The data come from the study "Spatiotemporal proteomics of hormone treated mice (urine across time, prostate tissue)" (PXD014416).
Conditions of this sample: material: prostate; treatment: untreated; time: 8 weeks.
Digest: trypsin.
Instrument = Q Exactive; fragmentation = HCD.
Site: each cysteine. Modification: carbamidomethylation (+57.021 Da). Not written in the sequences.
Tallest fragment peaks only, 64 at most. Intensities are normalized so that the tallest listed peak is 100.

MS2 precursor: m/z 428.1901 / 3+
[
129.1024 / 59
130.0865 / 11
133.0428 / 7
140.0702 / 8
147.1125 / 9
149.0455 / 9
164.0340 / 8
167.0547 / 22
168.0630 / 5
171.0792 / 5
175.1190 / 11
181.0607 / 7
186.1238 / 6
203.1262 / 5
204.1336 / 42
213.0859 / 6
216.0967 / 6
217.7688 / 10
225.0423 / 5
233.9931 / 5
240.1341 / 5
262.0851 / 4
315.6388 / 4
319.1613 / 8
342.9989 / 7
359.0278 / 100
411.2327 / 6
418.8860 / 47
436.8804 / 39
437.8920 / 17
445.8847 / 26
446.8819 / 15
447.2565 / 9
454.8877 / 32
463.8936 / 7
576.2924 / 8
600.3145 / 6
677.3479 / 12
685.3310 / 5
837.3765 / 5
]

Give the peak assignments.
mz,ion
147.11,y1
204.13,y2
319.16,y3
447.26,y4
576.29,y5
677.35,y6
837.38,y7
216.10,b2
129.10,y1-H2O
130.09,y1-NH3
186.12,y2-H2O
133.04,imm. C(cam)

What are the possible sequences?
SQETCTEKDGK
Confidence: high
Not ruled out: none found

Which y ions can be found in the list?
y1, y2, y3, y4, y5, y6 and y7.

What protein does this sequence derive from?
Mucin-2 (Fcgbpl1, E9PVG8), residues 1231 to 1241.